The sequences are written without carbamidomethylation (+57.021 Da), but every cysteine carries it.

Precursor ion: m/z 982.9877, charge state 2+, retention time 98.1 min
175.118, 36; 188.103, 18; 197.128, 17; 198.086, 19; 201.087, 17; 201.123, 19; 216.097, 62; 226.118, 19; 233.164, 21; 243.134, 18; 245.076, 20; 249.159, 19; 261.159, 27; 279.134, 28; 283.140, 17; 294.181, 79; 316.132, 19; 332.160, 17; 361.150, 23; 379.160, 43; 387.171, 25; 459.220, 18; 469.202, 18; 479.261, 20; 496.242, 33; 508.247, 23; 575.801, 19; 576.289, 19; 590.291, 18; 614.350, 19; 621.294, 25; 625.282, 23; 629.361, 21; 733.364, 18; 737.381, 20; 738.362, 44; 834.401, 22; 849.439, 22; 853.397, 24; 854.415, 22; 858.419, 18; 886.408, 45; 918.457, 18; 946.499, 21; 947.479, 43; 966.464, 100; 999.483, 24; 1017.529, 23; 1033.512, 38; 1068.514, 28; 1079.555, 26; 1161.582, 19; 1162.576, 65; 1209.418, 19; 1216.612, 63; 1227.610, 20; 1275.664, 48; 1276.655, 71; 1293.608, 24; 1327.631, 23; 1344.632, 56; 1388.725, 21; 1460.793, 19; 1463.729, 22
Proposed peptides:
1) NTYLEQHILDLESDFK 99%
PTMs: none
Elemental formula: C88H133N21O30
Calculated mass: 1963.9527 Da
Explained intensity: 40%
Bonds covered: 11 of 15
Peaks accounted for:
m/z 294.18: y2
m/z 496.24: y4
m/z 625.28: y5
m/z 738.36: y6
m/z 853.40: y7
m/z 966.46: y8
m/z 1079.56: y9
m/z 1216.61: y10
m/z 216.10: b2
m/z 379.16: b3
m/z 621.29: b5
m/z 886.41: b7
m/z 999.48: b8
m/z 1227.61: b10
m/z 1327.63: y11-NH3
m/z 198.09: b2-H2O
m/z 361.15: b3-H2O
m/z 188.10: a2
m/z 479.26: internal-HILD
m/z 508.25: internal-LEQH

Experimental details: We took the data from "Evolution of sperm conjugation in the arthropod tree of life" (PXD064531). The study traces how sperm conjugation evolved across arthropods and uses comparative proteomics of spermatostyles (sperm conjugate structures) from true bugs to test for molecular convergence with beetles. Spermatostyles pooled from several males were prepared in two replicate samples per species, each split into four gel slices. The sample: organism: Cuerna striata; material: spermatostyles (pooled from several males); extract: SDS-PAGE gel slice, in-gel tryptic digest; fraction: gel slice 3. Enzyme used for proteolysis: trypsin. The instrument used was Orbitrap Fusion Lumos.